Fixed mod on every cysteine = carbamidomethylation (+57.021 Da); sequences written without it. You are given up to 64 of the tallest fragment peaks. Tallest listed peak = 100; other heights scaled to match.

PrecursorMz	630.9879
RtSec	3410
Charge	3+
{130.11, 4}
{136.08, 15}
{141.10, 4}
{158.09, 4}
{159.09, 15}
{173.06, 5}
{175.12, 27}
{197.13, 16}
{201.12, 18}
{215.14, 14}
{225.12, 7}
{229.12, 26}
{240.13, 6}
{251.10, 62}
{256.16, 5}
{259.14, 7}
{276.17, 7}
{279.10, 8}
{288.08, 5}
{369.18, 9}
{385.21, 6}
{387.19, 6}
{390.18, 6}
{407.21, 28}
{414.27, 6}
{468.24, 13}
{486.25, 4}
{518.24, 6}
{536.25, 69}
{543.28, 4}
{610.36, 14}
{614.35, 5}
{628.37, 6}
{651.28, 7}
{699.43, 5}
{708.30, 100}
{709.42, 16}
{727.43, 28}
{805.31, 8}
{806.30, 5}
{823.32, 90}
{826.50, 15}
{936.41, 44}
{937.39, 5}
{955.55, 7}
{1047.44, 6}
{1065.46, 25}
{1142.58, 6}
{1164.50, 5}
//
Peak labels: 175.12 [y1], 276.17 [y2], 407.21 [y3], 536.25 [y4], 651.28 [y5], 708.30 [y6], 823.32 [y7], 936.41 [y8], 1065.46 [y9], 628.37 [b6], 727.43 [b7], 826.50 [b8], 955.55 [b9], 158.09 [y1-NH3], 259.14 [y2-NH3], 390.18 [y3-NH3], 518.24 [y4-H2O], 805.31 [y7-H2O], 806.30 [y7-NH3], 1047.44 [y9-H2O], 610.36 [b6-H2O], 709.42 [b7-H2O], 173.06 [internal DG], 201.12 [internal TV], 229.12 [internal VE], 288.08 [internal DGD], 387.19 [internal VEGT]
Ranking:
1) IKVEGTVVELDGDEMTR (prob. 99%)
PTMs: none; Theoretical neutral mass: 1889.9404 Da; Share of listed intensity explained: 72%; Cleavages seen: 11 of 16; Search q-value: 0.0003

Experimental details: The sample comes from Hyphomicrobium sp. MC8b. Sample conditions: strain: MC8b; material: cells; medium: mineral minimal medium; time: exponential phase; genome: PRJEB40967. Proteins were subjected to digestion with trypsin. The mass spectrometer used for acquisition was Q Exactive HF.